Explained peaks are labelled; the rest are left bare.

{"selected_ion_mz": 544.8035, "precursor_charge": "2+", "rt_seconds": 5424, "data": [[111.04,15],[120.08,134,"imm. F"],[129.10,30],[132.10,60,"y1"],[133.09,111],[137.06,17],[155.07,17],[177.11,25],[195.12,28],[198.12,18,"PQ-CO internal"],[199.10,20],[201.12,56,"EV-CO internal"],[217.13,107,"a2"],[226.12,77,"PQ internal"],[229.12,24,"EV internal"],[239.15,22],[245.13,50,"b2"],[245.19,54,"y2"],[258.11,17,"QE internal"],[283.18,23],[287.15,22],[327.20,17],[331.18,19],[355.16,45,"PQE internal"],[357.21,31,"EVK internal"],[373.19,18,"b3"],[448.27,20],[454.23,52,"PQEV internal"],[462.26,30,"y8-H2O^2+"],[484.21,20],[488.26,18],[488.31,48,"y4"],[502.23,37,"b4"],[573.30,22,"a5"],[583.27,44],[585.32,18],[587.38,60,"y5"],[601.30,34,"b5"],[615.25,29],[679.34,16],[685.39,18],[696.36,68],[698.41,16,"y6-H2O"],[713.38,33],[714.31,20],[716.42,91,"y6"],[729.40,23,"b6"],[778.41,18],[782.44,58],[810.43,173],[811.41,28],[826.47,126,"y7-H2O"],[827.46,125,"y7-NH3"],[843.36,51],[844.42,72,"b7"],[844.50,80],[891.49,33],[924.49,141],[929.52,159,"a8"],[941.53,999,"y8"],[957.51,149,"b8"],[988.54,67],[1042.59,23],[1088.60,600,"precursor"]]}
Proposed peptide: FPQEVKDLL
P(correct): 0.99
PTMs: none | Monoisotopic mass: 1087.5914 Da | Error: +1.0 ppm | Intensity explained: 71% | Cleavages seen: 8 of 8 | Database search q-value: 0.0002 | Source protein: Protein SDA1 homolog (SDAD1, Q9NVU7) | Position in protein: 77-85 | Measured neutral mass: 1087.592 Da | Order not shown by the fragments: none

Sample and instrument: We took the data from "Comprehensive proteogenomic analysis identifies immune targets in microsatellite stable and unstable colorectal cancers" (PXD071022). In terms of species, the sample is from Homo sapiens. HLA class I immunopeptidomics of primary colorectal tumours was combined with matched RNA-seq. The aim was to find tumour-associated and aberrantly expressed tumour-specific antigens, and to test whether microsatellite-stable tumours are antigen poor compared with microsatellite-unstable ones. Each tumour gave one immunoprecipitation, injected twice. Sample preparation did not include digestion with a protease. Acquired on Orbitrap Ascend.